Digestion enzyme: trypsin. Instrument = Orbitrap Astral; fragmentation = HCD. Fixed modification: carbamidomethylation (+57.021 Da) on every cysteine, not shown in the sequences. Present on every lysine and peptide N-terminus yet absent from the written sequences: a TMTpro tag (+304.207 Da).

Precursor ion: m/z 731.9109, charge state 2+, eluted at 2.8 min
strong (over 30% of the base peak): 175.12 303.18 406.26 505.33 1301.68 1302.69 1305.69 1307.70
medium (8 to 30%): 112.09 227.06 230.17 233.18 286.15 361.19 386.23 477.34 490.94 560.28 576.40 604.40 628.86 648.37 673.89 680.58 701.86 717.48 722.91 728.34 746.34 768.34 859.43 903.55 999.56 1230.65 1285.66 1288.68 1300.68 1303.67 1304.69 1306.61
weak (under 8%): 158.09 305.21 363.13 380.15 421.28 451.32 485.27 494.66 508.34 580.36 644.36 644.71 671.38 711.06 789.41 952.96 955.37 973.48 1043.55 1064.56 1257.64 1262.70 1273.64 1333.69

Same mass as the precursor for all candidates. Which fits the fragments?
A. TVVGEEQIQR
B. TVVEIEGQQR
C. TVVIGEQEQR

Answer: C (TVVIGEQEQR). The counts of b and y ions that match are 6 for A, 6 for B and 10 for C.

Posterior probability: 99%
Assignments: [(112.09, "imm(R-17)"), (158.09, "y1-17"), (175.12, "y1"), (286.15, "y2-17"), (303.18, "y2"), (305.21, "whole tag"), (406.26, "b1"), (477.34, "a2"), (505.33, "b2"), (560.28, "y4"), (576.40, "a3"), (604.40, "b3"), (717.48, "b4"), (722.91, "prec-18^2+"), (728.34, "y6-18"), (746.34, "y6"), (859.43, "y7"), (903.55, "b6")]